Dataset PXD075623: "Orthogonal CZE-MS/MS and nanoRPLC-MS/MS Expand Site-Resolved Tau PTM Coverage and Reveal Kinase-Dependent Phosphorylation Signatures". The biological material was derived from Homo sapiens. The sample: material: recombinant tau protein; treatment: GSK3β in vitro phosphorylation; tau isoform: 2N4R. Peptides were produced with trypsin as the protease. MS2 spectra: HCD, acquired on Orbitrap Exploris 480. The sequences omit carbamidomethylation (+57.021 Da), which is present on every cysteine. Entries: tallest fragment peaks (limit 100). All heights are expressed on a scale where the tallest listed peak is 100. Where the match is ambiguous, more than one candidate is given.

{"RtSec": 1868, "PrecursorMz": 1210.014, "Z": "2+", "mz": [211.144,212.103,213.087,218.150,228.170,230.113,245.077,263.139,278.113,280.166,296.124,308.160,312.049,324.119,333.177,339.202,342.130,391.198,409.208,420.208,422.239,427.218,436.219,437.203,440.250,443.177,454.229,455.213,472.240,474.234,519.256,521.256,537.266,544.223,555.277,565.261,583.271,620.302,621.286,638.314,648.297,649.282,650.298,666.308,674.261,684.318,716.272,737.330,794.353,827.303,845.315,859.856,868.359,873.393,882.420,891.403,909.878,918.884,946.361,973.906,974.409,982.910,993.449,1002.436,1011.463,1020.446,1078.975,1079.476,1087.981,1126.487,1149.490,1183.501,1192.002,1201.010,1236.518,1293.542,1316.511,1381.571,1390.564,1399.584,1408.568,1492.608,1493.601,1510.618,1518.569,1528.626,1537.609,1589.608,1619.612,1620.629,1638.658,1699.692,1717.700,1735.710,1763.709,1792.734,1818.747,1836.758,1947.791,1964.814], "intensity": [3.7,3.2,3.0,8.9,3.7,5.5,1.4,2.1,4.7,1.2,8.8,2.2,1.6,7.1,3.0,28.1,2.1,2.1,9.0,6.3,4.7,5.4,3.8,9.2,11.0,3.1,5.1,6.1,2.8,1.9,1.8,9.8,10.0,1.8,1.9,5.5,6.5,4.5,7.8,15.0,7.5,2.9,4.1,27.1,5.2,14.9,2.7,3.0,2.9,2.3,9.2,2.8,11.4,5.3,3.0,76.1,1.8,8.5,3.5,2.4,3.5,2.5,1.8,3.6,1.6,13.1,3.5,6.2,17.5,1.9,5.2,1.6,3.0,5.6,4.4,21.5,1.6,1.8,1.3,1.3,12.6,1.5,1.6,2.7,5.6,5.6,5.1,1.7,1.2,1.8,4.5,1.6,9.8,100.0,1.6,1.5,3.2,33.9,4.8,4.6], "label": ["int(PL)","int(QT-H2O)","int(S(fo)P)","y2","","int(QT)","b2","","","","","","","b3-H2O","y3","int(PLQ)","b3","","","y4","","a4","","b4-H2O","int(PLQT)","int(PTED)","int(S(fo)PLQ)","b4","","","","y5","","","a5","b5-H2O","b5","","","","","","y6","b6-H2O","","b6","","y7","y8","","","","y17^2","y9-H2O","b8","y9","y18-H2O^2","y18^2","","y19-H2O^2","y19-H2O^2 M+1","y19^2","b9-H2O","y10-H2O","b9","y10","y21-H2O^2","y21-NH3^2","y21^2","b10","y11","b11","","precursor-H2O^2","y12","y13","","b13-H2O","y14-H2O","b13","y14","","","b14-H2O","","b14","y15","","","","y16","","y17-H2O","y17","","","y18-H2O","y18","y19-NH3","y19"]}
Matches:
* ES(fo)PLQTPTEDGSEEPGSETSDAK - 80%
* (fo)-ESPLQTPTEDGSEEPGSETSDAK - 5%
Source protein: Microtubule-associated protein tau (MAPT, P10636) | Location: 45-67 | Observed mass: 2418.013 Da